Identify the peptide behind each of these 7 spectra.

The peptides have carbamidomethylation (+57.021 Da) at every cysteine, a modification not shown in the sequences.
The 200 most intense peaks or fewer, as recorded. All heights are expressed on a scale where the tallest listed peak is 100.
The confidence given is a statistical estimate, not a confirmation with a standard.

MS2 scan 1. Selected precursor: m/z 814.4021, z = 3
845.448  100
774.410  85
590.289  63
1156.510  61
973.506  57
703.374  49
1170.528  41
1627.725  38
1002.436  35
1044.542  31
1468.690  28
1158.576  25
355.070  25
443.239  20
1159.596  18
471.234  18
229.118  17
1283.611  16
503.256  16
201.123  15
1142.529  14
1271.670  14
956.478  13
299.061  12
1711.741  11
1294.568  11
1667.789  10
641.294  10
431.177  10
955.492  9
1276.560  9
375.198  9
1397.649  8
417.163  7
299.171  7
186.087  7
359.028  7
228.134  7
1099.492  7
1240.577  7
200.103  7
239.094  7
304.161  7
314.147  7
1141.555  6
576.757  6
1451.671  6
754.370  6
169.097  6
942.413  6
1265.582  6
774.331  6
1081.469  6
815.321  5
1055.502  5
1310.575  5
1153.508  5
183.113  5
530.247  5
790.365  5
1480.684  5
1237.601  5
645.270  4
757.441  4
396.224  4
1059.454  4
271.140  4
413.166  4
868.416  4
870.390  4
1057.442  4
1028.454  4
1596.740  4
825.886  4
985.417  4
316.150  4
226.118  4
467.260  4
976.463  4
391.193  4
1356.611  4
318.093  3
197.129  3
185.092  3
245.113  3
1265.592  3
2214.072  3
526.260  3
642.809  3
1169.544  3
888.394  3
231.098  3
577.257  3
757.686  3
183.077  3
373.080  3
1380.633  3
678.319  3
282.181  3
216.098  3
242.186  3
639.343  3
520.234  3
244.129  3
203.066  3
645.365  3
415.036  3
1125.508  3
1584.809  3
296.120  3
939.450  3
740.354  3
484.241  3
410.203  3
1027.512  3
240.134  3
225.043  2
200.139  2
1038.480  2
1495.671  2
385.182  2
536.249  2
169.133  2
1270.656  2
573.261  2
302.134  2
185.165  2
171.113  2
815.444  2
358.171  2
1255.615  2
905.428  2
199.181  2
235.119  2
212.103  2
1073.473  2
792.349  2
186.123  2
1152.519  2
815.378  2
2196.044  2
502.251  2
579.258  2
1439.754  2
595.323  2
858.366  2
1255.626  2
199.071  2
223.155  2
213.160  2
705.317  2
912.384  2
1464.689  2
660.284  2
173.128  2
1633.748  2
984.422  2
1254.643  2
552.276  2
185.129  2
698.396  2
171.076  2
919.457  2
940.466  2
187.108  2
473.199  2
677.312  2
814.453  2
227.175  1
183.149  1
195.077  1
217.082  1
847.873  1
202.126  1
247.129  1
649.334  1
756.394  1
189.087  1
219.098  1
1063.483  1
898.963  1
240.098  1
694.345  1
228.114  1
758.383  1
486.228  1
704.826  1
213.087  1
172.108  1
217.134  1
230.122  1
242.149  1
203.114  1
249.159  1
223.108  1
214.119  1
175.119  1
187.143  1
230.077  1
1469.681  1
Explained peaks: 304.161 (y2), 375.198 (y3), 503.256 (y4), 590.289 (y5), 703.374 (y6), 774.410 (y7), 845.448 (y8), 973.506 (y9), 1044.542 (y10), 1158.576 (y11), 1271.670 (y12), 1439.754 (y14), 898.963 (y17++), 956.478 (y18++), 229.118 (b2), 316.150 (b3), 431.177 (b4), 530.247 (b5), 645.270 (b6), 888.394 (b8), 1002.436 (b9), 1099.492 (b10), 1170.528 (b11), 1283.611 (b12), 1397.649 (b13), 1468.690 (b14), 1596.740 (b15), 1667.789 (b16), 358.171 (y3-NH3), 486.228 (y4-NH3), 573.261 (y5-NH3), 756.394 (y7-H2O), 955.492 (y9-H2O), 1027.512 (y10-NH3), 1141.555 (y11-NH3), 1254.643 (y12-NH3), 2196.044 (y21-NH3), 413.166 (b4-H2O), 870.390 (b8-H2O), 984.422 (b9-H2O), 985.417 (b9-NH3), 1081.469 (b10-H2O), 1152.519 (b11-H2O), 1153.508 (b11-NH3), 576.757 (b11-H2O++), 1265.592 (b12-H2O), 1380.633 (b13-NH3), 1451.671 (b14-NH3), 790.365 (b15-NH3++), 825.886 (b16-NH3++), 201.123 (a2), 502.251 (a5), 1142.529 (a11), 1255.615 (a12), 169.097 (int PA), 172.108 (int AQ-CO), 185.129 (int AL), 186.087 (int NA), 200.103 (int AQ), 200.139 (int LN-CO), 203.066 (int DS), 212.103 (int NP), 216.098 (int SQ), 228.134 (int LN), 230.077 (int DN), 244.129 (int DK), 271.140 (int AQA), 282.181 (int PAL), 299.171 (int ALN), 302.134 (int SDV), 314.147 (int NAQ), 318.093 (int DSD), 385.182 (int NAQA), 396.224 (int NPAL), 417.163 (int DSDV), 443.239 (int SQAR), 467.260 (int PALNA), 473.199 (int DKDN), 595.323 (int PALNAQ), 202.126 (a2 M+1), 230.122 (b2 M+1), 577.257 (b11-H2O++ M+1)
Likeliest peptide: LDSDVDKDNPALNAQAALSQARE, probability 0.99

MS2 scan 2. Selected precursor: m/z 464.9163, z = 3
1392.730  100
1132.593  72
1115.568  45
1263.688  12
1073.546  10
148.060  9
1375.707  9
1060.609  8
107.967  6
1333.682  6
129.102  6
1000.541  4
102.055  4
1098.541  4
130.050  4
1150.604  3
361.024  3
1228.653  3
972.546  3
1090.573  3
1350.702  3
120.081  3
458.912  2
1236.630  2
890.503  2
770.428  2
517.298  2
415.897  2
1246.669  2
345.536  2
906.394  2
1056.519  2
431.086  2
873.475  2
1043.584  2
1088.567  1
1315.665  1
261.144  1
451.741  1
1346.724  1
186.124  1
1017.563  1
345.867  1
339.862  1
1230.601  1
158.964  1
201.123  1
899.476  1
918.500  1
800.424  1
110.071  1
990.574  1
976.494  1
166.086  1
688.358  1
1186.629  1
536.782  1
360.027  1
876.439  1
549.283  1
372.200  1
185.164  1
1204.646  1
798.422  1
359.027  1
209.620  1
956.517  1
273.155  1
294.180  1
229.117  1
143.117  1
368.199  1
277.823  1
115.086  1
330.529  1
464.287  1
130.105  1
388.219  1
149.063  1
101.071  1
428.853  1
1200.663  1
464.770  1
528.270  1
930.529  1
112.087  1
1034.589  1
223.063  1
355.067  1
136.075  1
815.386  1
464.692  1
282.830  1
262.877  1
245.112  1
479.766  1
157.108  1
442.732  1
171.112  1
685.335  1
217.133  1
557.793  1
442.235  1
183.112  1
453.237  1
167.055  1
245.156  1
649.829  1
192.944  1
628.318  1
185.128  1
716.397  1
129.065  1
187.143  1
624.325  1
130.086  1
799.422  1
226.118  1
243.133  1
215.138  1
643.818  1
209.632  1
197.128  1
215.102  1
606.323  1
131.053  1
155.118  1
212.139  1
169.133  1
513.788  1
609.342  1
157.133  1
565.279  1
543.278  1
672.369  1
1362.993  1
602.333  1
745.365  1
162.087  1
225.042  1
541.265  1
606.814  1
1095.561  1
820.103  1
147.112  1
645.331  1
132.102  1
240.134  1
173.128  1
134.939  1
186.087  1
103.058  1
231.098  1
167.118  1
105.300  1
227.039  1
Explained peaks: 148.060 (y1), 261.144 (y2), 876.439 (y8), 1236.630 (y11), 517.298 (b4), 918.500 (b8), 1017.563 (b9), 1132.593 (b10), 130.050 (y1-H2O), 243.133 (y2-H2O), 800.424 (b7-NH3), 1000.541 (b9-NH3), 1115.568 (b10-NH3), 557.793 (b10-H2O++), 1228.653 (b11-NH3), 890.503 (a8), 458.912 (p-H2O+++), 1392.730 (p), 173.128 (int TV-CO), 183.112 (int TV-H2O), 201.123 (int TV), 215.102 (int VD), 229.117 (int DL), 102.055 (imm. E), 112.087 (imm. R-NH3), 120.081 (imm. F), 103.058 (imm. E M+1), 131.053 (y1-H2O M+1), 149.063 (y1 M+1)
Likeliest peptide: RFGRGSRTVDLE, probability 0.90

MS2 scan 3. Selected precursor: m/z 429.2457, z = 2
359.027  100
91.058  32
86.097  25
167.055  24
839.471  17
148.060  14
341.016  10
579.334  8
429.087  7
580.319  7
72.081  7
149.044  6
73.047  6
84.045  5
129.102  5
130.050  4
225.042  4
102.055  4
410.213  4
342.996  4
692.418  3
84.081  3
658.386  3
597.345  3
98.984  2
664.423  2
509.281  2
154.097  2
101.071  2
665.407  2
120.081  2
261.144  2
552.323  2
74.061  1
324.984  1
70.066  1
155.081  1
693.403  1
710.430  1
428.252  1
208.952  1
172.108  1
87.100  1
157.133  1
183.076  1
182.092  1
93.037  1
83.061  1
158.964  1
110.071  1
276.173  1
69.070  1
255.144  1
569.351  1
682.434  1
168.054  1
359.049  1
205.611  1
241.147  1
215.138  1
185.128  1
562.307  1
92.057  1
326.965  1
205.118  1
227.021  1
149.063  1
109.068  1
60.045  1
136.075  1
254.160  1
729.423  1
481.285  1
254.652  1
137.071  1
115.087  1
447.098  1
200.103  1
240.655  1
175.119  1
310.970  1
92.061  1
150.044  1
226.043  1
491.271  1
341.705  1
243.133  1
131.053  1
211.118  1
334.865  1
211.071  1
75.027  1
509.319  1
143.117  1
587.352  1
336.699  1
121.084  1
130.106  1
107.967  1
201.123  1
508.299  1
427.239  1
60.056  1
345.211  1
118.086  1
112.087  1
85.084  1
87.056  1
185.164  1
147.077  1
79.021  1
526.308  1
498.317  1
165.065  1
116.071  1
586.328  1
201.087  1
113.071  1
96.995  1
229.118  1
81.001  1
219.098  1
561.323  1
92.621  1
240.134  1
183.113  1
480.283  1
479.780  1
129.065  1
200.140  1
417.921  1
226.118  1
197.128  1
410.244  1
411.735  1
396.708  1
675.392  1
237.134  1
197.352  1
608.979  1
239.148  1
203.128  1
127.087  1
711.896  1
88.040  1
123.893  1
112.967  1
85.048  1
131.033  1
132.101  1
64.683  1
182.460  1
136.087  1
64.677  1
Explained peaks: 148.060 (y1), 261.144 (y2), 587.352 (y5), 658.386 (y6), 729.423 (y7), 200.103 (b2), 427.239 (b4), 526.308 (b5), 597.345 (b6), 710.430 (b7), 130.050 (y1-H2O), 243.133 (y2-H2O), 182.092 (b2-H2O), 183.076 (b2-NH3), 410.213 (b4-NH3), 205.118 (b4-H2O++), 205.611 (b4-NH3++), 508.299 (b5-H2O), 509.281 (b5-NH3), 254.652 (b5-H2O++), 255.144 (b5-NH3++), 579.334 (b6-H2O), 580.319 (b6-NH3), 692.418 (b7-H2O), 693.403 (b7-NH3), 101.071 (a1), 172.108 (a2), 498.317 (a5), 569.351 (a6), 682.434 (a7), 72.081 (imm. V), 84.045 (imm. E-H2O), 86.097 (imm. L/I), 102.055 (imm. E), 112.087 (imm. R-NH3), 85.048 (imm. E-H2O M+1), 87.100 (imm. L/I M+1), 131.053 (y1-H2O M+1), 149.063 (y1 M+1)
Likeliest peptide: QAARVAIE, probability 0.90

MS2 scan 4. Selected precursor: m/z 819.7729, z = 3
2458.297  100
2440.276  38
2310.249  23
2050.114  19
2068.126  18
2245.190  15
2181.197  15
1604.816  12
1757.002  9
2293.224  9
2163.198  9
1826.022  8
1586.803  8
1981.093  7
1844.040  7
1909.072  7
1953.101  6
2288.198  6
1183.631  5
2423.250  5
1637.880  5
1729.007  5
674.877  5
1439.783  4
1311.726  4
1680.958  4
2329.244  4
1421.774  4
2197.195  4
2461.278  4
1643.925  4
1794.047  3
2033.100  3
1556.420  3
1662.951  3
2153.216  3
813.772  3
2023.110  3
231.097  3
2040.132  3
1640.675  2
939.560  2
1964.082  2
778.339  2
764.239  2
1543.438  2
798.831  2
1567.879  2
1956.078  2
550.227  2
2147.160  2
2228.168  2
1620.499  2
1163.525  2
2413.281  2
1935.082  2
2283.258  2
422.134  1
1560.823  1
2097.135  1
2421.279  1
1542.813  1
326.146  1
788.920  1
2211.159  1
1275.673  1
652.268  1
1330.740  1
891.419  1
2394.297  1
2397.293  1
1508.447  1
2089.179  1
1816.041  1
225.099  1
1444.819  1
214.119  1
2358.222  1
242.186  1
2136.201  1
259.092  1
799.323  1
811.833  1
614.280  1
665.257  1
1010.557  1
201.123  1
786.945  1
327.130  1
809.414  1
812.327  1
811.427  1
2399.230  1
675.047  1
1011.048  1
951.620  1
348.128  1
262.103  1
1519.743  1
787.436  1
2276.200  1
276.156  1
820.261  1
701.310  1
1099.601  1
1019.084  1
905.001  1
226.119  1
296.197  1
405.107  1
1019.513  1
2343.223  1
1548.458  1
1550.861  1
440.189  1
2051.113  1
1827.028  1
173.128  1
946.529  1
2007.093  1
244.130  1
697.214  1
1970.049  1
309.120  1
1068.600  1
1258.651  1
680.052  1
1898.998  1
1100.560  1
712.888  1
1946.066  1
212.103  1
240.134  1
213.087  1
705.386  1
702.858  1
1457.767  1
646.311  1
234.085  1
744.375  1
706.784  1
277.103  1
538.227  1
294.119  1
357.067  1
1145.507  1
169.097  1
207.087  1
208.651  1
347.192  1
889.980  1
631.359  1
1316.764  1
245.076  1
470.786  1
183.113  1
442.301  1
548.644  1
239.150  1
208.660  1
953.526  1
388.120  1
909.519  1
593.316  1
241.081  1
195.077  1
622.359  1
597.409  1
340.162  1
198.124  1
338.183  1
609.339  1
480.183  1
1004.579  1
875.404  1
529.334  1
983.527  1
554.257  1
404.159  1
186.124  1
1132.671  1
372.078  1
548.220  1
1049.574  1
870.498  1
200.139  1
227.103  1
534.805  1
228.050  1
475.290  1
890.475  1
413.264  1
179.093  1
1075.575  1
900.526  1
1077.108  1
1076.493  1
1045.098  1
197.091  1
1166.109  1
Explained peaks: 277.103 (y2), 614.280 (y5), 701.310 (y6), 951.620 (b8), 1316.764 (b11), 1444.819 (b12), 786.945 (b13++), 1643.925 (b14), 1757.002 (b15), 1844.040 (b16), 1981.093 (b17), 2068.126 (b18), 2181.197 (b19), 2310.249 (b20), 259.092 (y2-H2O), 239.150 (b2-NH3), 870.498 (b15-NH3++), 1826.022 (b16-H2O), 1964.082 (b17-NH3), 2050.114 (b18-H2O), 2163.198 (b19-H2O), 2293.224 (b20-NH3), 1729.007 (a15), 1816.041 (a16), 1953.101 (a17), 2040.132 (a18), 2153.216 (a19), 813.772 (p-H2O+++), 338.183 (int LSH), 1827.028 (b16-H2O M+1), 2051.113 (b18-H2O M+1)
Likeliest peptide: RVLARINKHNNQQALSHSIEE, probability 0.90

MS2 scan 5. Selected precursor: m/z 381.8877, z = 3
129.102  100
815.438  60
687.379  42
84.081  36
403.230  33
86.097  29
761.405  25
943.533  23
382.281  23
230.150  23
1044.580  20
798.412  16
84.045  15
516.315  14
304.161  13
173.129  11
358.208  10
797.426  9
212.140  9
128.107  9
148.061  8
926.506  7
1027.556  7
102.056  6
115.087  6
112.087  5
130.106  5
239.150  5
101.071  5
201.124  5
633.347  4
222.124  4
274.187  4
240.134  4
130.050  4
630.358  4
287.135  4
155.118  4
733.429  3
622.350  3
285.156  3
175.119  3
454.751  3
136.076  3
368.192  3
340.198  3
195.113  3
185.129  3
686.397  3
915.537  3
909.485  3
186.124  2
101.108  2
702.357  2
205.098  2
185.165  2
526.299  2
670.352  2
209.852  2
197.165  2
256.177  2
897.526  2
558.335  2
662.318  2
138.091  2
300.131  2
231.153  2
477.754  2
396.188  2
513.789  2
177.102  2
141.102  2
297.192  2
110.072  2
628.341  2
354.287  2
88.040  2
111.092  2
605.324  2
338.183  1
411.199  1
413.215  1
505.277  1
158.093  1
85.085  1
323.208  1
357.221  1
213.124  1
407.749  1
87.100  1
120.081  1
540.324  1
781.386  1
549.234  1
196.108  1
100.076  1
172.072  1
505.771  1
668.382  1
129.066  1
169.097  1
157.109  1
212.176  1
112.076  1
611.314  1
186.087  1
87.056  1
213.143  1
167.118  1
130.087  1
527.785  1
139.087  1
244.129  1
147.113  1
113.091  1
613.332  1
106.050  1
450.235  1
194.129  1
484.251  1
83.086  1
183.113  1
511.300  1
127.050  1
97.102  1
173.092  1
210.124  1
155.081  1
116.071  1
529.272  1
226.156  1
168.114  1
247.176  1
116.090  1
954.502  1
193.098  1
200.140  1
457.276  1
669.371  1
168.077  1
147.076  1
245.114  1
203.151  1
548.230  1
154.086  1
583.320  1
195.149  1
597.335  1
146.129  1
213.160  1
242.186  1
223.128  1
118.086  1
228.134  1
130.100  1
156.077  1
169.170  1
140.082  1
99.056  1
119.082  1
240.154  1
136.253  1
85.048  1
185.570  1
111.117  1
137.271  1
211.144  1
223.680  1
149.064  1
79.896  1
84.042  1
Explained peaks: 148.061 (y1), 304.161 (y2), 403.230 (y3), 516.315 (y4), 630.358 (y5), 687.379 (y6), 815.438 (y7), 943.533 (y8), 1044.580 (y9), 201.124 (b2), 457.276 (b4), 628.341 (b6), 130.050 (y1-H2O), 287.135 (y2-NH3), 613.332 (y5-NH3), 669.371 (y6-H2O), 670.352 (y6-NH3), 797.426 (y7-H2O), 798.412 (y7-NH3), 926.506 (y8-NH3), 1027.556 (y9-NH3), 513.789 (y9-H2O++), 183.113 (b2-H2O), 611.314 (b6-NH3), 173.129 (a2), 158.093 (int QG-CO), 172.072 (int GN), 185.165 (int IV-CO), 186.087 (int QG), 200.140 (int NI-CO), 212.140 (int TK-H2O), 213.160 (int IV), 228.134 (int NI), 230.150 (int TK), 256.177 (int VR), 285.156 (int GNI), 300.131 (int QGN), 340.198 (int TKQ-H2O), 358.208 (int TKQ), 413.215 (int QGNI), 84.045 (imm. E-H2O), 84.081 (imm. K-NH3), 86.097 (imm. L/I), 87.056 (imm. N), 101.071 (imm. Q), 101.108 (imm. K), 102.056 (imm. E), 112.087 (imm. R-NH3), 85.048 (imm. E-H2O M+1), 85.085 (imm. K-NH3 M+1), 87.100 (imm. L/I M+1), 113.091 (imm. R-NH3 M+1), 149.064 (y1 M+1), 213.143 (int TK-H2O M+1), 231.153 (int TK M+1)
Likeliest peptide: VTKQGNIVRE, probability 0.99

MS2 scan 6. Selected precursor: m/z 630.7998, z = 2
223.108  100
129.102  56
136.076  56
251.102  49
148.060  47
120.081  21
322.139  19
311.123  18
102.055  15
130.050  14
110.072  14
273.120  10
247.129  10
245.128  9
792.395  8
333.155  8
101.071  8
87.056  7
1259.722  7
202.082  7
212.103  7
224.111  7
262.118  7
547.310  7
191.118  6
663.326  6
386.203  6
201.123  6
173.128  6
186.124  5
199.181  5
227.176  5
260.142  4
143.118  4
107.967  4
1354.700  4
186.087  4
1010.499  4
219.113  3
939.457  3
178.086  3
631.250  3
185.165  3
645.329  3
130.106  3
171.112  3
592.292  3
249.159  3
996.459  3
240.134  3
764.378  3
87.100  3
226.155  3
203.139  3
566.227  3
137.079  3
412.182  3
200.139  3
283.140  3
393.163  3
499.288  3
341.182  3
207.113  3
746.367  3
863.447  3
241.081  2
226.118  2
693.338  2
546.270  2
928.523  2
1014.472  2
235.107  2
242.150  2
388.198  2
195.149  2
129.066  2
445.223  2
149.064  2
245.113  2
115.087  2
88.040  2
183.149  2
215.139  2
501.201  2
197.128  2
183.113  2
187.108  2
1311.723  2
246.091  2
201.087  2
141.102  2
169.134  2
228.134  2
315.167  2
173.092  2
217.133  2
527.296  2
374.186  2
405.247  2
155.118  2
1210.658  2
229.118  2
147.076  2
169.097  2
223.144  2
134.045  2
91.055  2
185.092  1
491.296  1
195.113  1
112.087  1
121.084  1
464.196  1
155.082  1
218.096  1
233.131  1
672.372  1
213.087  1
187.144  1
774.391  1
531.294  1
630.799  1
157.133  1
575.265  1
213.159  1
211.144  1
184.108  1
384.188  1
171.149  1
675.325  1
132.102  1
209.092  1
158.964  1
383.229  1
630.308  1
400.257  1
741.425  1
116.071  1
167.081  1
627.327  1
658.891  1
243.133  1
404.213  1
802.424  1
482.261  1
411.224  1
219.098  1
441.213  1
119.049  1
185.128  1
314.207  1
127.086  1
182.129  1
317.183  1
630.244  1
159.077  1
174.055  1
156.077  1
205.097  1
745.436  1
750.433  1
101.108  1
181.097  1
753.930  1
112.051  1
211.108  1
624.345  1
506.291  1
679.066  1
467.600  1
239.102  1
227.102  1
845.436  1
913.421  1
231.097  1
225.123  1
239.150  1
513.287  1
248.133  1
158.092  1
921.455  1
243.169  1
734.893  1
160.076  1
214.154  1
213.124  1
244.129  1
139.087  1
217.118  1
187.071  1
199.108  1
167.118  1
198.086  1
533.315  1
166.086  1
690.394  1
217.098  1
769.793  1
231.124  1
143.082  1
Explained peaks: 148.060 (y1), 247.129 (y2), 547.310 (y5), 792.395 (y7), 939.457 (y8), 1010.499 (y9), 251.102 (b2), 322.139 (b3), 913.421 (b8), 1014.472 (b9), 130.050 (y1-H2O), 229.118 (y2-H2O), 774.391 (y7-H2O), 921.455 (y8-H2O), 566.227 (b5-NH3), 996.459 (b9-H2O), 223.108 (a2), 630.799 (p++), 155.082 (int AT-H2O), 173.092 (int AT), 173.128 (int TV-CO), 183.113 (int TV-H2O), 191.118 (int AF-CO), 200.139 (int KA), 201.123 (int TV), 207.113 (int YA-CO), 218.096 (int NM-CO), 219.113 (int AF), 235.107 (int YA), 246.091 (int NM), 260.142 (int MK), 262.118 (int FN), 333.155 (int AFN), 374.186 (int NMK), 400.257 (int KATV), 445.223 (int NMKA), 464.196 (int AFNM), 87.056 (imm. N), 101.108 (imm. K), 102.055 (imm. E), 120.081 (imm. F), 136.076 (imm. Y), 121.084 (imm. F M+1), 137.079 (imm. Y M+1), 149.064 (y1 M+1), 224.111 (a2 M+1), 248.133 (y2 M+1)
Likeliest peptide: SYAFNMKATVE, probability 0.99

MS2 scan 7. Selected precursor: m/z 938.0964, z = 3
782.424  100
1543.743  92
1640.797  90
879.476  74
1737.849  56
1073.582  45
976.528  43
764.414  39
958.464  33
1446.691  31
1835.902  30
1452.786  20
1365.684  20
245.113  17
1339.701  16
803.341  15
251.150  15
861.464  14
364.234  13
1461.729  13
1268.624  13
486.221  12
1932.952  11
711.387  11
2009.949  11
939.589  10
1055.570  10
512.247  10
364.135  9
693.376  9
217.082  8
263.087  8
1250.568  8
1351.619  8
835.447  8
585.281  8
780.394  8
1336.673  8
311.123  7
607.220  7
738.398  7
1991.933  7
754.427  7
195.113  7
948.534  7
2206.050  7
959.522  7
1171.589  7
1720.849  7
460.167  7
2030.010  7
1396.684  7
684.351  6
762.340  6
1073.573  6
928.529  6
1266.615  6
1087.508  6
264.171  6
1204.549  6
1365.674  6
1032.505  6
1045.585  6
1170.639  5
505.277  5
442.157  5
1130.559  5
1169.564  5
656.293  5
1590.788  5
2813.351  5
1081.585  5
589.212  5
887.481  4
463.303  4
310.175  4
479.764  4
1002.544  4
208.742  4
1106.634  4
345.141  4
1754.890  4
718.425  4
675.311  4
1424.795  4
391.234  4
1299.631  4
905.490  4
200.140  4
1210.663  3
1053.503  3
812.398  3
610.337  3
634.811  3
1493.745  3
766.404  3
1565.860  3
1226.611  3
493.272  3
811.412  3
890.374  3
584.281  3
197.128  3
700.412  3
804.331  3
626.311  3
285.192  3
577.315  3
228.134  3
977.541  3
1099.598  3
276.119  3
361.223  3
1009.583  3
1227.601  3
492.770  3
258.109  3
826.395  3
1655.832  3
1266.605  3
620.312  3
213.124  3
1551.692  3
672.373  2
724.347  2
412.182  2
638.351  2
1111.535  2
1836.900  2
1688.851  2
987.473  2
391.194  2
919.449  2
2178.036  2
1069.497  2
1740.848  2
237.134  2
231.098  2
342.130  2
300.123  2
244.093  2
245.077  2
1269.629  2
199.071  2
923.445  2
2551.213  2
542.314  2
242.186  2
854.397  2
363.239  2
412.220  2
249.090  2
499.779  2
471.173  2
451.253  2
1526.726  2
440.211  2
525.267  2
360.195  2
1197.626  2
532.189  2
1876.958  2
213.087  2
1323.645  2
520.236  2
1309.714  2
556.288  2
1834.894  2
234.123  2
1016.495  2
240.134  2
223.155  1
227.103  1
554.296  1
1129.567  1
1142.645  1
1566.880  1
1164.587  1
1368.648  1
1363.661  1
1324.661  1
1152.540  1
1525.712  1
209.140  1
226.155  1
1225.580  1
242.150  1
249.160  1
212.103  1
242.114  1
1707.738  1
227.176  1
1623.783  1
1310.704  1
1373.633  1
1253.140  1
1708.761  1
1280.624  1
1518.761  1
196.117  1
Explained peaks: 263.087 (y2), 364.135 (y3), 607.220 (y6), 803.341 (y8), 890.374 (y9), 285.192 (b3), 626.311 (b6), 826.395 (b8), 1204.549 (b12), 1351.619 (b13), 1720.849 (b16), 2009.949 (b19), 2206.050 (b21), 245.077 (y2-H2O), 532.189 (y5-H2O), 589.212 (y6-H2O), 364.234 (b4-H2O), 493.272 (b5-H2O), 520.236 (b11-H2O++), 1991.933 (b19-H2O), 1266.605 (b25-H2O++)
Likeliest peptide: VGKPEDEASGSFFKQIDSSPVGGETDE, probability 0.90

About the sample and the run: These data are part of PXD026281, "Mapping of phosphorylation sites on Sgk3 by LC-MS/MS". This sample is of Homo sapiens origin. Sample details: strain: HEK 293T cells (expression host); material: purified recombinant Sgk3 protein; extract: GluC digest. The proteins were cleaved with Glu-C. Spectra from Q Exactive. Charge deconvolution was applied to those fragments whose charge was readable.